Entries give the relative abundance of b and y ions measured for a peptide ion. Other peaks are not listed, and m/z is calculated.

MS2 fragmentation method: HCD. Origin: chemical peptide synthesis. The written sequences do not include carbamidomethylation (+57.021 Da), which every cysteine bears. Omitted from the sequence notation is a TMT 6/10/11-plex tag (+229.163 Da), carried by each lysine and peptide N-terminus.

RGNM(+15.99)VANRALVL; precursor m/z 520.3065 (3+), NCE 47
132.102 17 y1
193.639 11 b1++
222.150 8 b2++
231.170 10 y2
279.172 19 b3++
343.221 100 y6++
344.254 6 y3
352.689 7 b4++
386.271 3 b1
402.223 6 b5++
437.742 6 b6++
443.293 6 b2
494.763 5 b7++
557.336 5 b3
558.813 1 y10++
572.814 1 b8++
685.436 6 y6
756.473 16 y7
855.541 6 y8

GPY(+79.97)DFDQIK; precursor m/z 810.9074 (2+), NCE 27
287.192 76 b1
376.276 70 y1
489.360 20 y2
617.418 100 y3
667.815 12 y8++
742.301 66 b4
879.514 47 y5
889.369 4 b5
1004.396 55 b6
1132.455 9 b7
1245.539 16 b8
1334.623 17 y8

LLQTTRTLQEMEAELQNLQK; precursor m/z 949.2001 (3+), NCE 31
343.254 30 b1
376.276 87 y1
456.338 17 b2
471.800 7 b6++
504.334 73 y2
584.397 7 b3
617.418 33 y3
642.896 13 b9++
707.417 30 b10++
731.461 53 y4
772.937 13 b11++
837.458 60 b12++
859.520 67 y5
872.977 20 b13++
937.498 100 b14++
972.604 37 y6
994.040 50 b15++
1058.069 37 b16++
1101.646 17 y7
1115.091 40 b17++
1171.633 33 b18++
1195.631 17 y18++
1235.662 13 b19++
1252.173 20 y19++
1301.726 13 y9

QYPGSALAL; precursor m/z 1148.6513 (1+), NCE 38
203.139 1 y2
358.229 100 b1
521.292 39 b2
618.345 2 b3
628.366 3 y7
675.366 5 b4
762.398 13 b5
833.435 11 b6
946.520 4 b7
1017.557 1 b8

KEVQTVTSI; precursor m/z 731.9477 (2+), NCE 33
132.102 2 y1
219.134 11 y2
320.182 7 y3
472.302 26 b4++
522.826 81 b5++
572.361 100 b6++
587.428 2 b1
622.884 81 b7++
666.400 27 b8++
716.471 3 b2
815.539 3 b3
943.598 4 b4
1044.645 4 b5
1143.714 4 b6
1244.761 1 b7